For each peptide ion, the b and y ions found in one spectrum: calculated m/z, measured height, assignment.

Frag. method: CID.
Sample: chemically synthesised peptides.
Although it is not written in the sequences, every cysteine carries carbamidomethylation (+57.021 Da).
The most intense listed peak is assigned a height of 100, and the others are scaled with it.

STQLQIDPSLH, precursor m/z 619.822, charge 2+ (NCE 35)
m/z=269.161 h=2 assignment=y2
m/z=317.146 h=14 assignment=b3
m/z=356.193 h=4 assignment=y3
m/z=405.211 h=1 assignment=y7^2
m/z=430.230 h=39 assignment=b4
m/z=453.246 h=88 assignment=y4
m/z=461.753 h=2 assignment=y8^2
m/z=525.783 h=52 assignment=y9^2
m/z=558.288 h=39 assignment=b5
m/z=568.273 h=100 assignment=y5
m/z=576.306 h=6 assignment=y10^2
m/z=671.372 h=59 assignment=b6
m/z=681.357 h=84 assignment=y6
m/z=786.399 h=49 assignment=b7
m/z=809.415 h=58 assignment=y7
m/z=883.452 h=1 assignment=b8
m/z=922.499 h=40 assignment=y8
m/z=1050.558 h=4 assignment=y9
m/z=1083.568 h=5 assignment=b10

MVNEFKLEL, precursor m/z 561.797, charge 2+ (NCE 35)
m/z=231.116 h=30 assignment=b2
m/z=261.145 h=4 assignment=y2
m/z=345.159 h=10 assignment=b3
m/z=374.229 h=5 assignment=y3
m/z=375.186 h=2 assignment=b6^2
m/z=431.728 h=2 assignment=b7^2
m/z=446.742 h=20 assignment=y7^2
m/z=474.202 h=22 assignment=b4
m/z=496.277 h=74 assignment=y8^2
m/z=502.324 h=14 assignment=y4
m/z=621.270 h=13 assignment=b5
m/z=649.392 h=34 assignment=y5
m/z=749.365 h=7 assignment=b6
m/z=778.435 h=16 assignment=y6
m/z=862.449 h=21 assignment=b7
m/z=892.477 h=100 assignment=y7
m/z=991.492 h=54 assignment=b8

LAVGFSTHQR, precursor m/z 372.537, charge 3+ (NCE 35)
m/z=185.128 h=13 assignment=b2
m/z=284.197 h=2 assignment=b3
m/z=388.196 h=2 assignment=y6^2
m/z=416.707 h=19 assignment=y7^2
m/z=466.241 h=100 assignment=y8^2
m/z=501.759 h=14 assignment=y9^2

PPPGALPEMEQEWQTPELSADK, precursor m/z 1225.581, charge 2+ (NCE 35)
m/z=420.224 h=9 assignment=b5
m/z=533.308 h=25 assignment=b6
m/z=662.336 h=4 assignment=y6
m/z=759.404 h=51 assignment=b8
m/z=860.436 h=27 assignment=y8
m/z=890.444 h=4 assignment=b9
m/z=988.495 h=8 assignment=y9
m/z=1015.972 h=2 assignment=y17^2
m/z=1019.487 h=10 assignment=b10
m/z=1128.528 h=61 assignment=y20^2
m/z=1147.545 h=5 assignment=b11
m/z=1174.574 h=19 assignment=y10
m/z=1177.054 h=100 assignment=y21^2
m/z=1276.588 h=17 assignment=b12
m/z=1303.616 h=7 assignment=y11
m/z=1431.675 h=8 assignment=y12
m/z=1462.667 h=9 assignment=b13
m/z=1560.718 h=7 assignment=y13
m/z=1590.726 h=13 assignment=b14
m/z=1691.773 h=28 assignment=b15
m/z=1820.801 h=2 assignment=y15
m/z=1917.869 h=44 assignment=b17

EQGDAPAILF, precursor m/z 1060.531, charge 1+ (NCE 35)
m/z=501.194 h=3 assignment=b5
m/z=560.344 h=65 assignment=y5
m/z=631.381 h=11 assignment=y6
m/z=669.284 h=9 assignment=b7
m/z=746.408 h=6 assignment=y7
m/z=782.368 h=79 assignment=b8
m/z=803.430 h=7 assignment=y8
m/z=895.452 h=100 assignment=b9